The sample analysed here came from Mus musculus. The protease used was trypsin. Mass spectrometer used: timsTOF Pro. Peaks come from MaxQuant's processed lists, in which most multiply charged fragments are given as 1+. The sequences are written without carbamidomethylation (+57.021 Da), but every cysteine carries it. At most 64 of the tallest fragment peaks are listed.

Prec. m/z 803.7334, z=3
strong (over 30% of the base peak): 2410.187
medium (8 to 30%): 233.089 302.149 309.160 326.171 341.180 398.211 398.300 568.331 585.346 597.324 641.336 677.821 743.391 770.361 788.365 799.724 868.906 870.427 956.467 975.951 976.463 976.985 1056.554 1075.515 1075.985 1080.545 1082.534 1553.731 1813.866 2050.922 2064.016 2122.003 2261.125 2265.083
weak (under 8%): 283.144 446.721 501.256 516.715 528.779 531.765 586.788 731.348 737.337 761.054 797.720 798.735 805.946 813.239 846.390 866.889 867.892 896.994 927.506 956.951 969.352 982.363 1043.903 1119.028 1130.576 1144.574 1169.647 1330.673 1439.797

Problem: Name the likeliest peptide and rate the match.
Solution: MTLLHFLAELCENDHPEVLK
Match confidence: almost certain
Other possibilities: none

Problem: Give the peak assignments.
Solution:
m/z 326.171: PEV internal
m/z 528.779: b9^2
m/z 531.765: y9-H2O^2
m/z 568.331: y5-NH3
m/z 743.391: b6
m/z 797.720: prec-H2O^3
m/z 927.506: b8
m/z 1056.554: b9
m/z 1075.515: b18^2
m/z 1080.545: y9
m/z 1130.576: y19-H2O^2
m/z 1169.647: b10
m/z 1553.731: y13
m/z 1813.866: y15
m/z 2050.922: b17
m/z 2064.016: y17
m/z 2261.125: y19-NH3

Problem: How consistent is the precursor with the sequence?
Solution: Theoretical m/z 803.7362; mass error -3.5 ppm.

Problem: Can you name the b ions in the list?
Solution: b6, b8, b9, b10, b17 and b18.

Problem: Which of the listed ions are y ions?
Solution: y9, y13, y15 and y17.